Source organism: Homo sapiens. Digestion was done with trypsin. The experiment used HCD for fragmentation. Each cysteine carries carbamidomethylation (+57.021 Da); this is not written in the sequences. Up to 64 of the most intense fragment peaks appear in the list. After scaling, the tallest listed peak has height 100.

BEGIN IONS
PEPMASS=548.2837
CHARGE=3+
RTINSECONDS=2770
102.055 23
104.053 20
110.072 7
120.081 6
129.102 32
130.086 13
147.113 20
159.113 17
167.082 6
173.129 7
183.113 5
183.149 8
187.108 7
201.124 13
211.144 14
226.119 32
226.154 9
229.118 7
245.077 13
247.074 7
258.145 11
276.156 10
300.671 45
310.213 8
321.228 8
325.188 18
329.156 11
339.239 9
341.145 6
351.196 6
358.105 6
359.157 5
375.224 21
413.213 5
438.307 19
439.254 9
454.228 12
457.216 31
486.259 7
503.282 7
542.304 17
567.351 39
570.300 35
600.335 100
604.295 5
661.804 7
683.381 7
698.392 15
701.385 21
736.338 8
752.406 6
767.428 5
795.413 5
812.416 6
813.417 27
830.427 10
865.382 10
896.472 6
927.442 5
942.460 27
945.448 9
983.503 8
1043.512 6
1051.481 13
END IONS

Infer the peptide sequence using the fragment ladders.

In neutral form, the 3+ precursor at m/z 548.2837 has a mass of 1641.829 Da.

y ladder as read from the C-terminus, with water plus a proton (19.018) as the base:
y1 147.113: +128.095 = K
y2 276.156: +129.043 = E
y3 375.224: +99.068 = V
y4 503.282: +128.058 = Q
y5 600.335: +97.053 = P
y6 701.385: +101.050 = T
y7 830.427: +129.042 = E
y8 945.448: +115.021 = D
Last y ion to MH+: 697.39 = a stretch of undetermined residues

b ions: N-terminus first, starting mass one proton (1.007):
b2 226.154: +225.147 = a gap that fits K + P (order open)
b3 339.239: +113.085 = L/I
b4 438.307: +99.068 = V
b5 567.351: +129.044 = E
b6 698.392: +131.041 = M
b7 813.417: +115.025 = D
b8 942.460: +129.043 = E
b9 1043.512: +101.052 = T

That gives [225.147]LVEMDETPQVEK; these steps do not settle the rest. Each L may be isoleucine.

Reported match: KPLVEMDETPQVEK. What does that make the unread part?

225.147: KP, 225.148 by calculation
Calculated mass 1641.828 Da; observed 1641.829 Da.

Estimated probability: 0.99
Assigned peaks:
147.11,y1+
276.16,y2+
375.22,y3+
503.28,y4+
600.34,y5+
300.67,y5++
701.39,y6+
351.20,y6++
830.43,y7+
945.45,y8+
226.15,b2+
339.24,b3+
438.31,b4+
567.35,b5+
698.39,b6+
813.42,b7+
942.46,b8+
1043.51,b9+
129.10,y1-H2O+
130.09,y1-NH3+
258.15,y2-H2O+
486.26,y4-NH3+
812.42,y7-H2O+
927.44,y8-H2O+
321.23,b3-H2O+
211.14,b4-NH3++
795.41,b7-H2O+
201.12,int. VE-CO
226.12,int. PQ
229.12,int. VE
245.08,int. DE
247.07,int. MD
310.21,int. PLV
325.19,int. PQV
439.25,int. PLVE
454.23,int. PQVE
570.30,int. PLVEM
102.06,immonium E
104.05,immonium M